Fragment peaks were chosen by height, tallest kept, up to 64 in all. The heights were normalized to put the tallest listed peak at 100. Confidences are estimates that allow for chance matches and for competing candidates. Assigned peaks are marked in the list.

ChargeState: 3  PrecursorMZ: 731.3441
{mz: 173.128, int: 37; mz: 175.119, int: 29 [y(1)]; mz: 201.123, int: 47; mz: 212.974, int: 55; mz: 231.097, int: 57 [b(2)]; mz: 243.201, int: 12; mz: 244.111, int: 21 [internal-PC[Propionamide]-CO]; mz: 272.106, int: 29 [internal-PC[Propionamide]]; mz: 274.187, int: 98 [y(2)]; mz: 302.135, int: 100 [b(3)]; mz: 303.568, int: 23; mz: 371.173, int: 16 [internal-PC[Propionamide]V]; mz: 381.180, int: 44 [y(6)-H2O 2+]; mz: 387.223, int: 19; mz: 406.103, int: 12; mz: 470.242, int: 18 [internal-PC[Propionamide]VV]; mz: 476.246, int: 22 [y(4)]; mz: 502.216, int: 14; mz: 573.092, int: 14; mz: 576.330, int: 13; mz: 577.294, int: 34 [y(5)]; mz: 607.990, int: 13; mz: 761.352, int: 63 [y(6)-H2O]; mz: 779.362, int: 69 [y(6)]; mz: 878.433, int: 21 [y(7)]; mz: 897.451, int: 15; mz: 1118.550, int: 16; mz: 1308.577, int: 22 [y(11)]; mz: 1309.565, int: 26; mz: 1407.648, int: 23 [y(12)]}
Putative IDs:
  TEAIPC[Propionamide]VVGDEEVW[Oxidation]TSDVR - 90%
Modifications: propionamide on C6 and oxidation on W14; Share of listed intensity explained: 68%; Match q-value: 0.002; Protein: Delta-1-pyrroline-5-carboxylate dehydrogenase, mitochondrial (ALDH4A1, A7YWE4); Protein's organism: Bos taurus

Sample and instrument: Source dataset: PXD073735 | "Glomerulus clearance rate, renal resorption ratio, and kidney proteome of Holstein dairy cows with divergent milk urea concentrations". The sample material stems from Bos taurus. Sample conditions: strain: German Holstein; material: kidney cortex and medulla; medium: total mixed ration, 15% crude protein. Proteolysis was carried out with trypsin. The data come from Q Exactive HF.